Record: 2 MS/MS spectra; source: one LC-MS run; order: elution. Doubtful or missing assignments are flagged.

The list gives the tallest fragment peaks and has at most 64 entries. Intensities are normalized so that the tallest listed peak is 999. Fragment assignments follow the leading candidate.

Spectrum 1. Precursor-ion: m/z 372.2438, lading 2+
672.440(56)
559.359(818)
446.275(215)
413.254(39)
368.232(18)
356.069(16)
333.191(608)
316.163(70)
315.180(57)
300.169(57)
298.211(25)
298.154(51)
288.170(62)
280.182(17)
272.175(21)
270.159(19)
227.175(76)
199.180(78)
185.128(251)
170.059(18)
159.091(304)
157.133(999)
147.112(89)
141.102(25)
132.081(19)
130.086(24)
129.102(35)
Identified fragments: y1 at 147.112, y2 at 333.191, y3 at 446.275, y4 at 559.359, y4++ at 280.182, y5 at 672.440, b2 at 185.128, b3 at 298.211, y1-H2O at 129.102, y1-NH3 at 130.086, y2-H2O at 315.180, y2-NH3 at 316.163, a2 at 157.133, internal IL-CO at 199.180, internal IL at 227.175, internal LW-CO at 272.175, internal LW at 300.169, internal LLW at 413.254, imm. W at 159.091
ID: AILLWK
Estimated confidence: uncertain
Competing matches: ALLIWK (uncertain); ALLLWK (outside chance)

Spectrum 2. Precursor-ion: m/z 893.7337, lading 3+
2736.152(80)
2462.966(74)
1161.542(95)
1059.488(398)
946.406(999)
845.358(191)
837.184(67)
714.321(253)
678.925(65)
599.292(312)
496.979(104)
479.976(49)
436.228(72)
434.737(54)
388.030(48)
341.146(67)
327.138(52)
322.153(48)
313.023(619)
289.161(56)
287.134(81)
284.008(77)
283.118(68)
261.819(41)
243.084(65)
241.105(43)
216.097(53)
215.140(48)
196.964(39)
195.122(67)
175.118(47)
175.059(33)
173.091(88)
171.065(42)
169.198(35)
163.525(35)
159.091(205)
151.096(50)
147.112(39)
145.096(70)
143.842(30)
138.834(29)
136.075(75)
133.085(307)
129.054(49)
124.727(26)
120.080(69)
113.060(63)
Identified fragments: y1 at 175.118, y2 at 289.161, y3 at 436.228, y4 at 599.292, y5 at 714.321, y6 at 845.358, y7 at 946.406, y8 at 1059.488, b2 at 173.091, b3 at 287.134, a2 at 145.096, internal TI at 215.140, internal NT at 216.097, internal NPE at 341.146, imm. F at 120.080, imm. Y at 136.075, imm. W at 159.091
ID: TANPENNLSYWNNTITMDYFNR at M+1
Estimated confidence: probable
Chemical formula: C117H168N32O39S

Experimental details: Organism of origin: Homo sapiens. enzyme=trypsin. Dissociation method: HCD.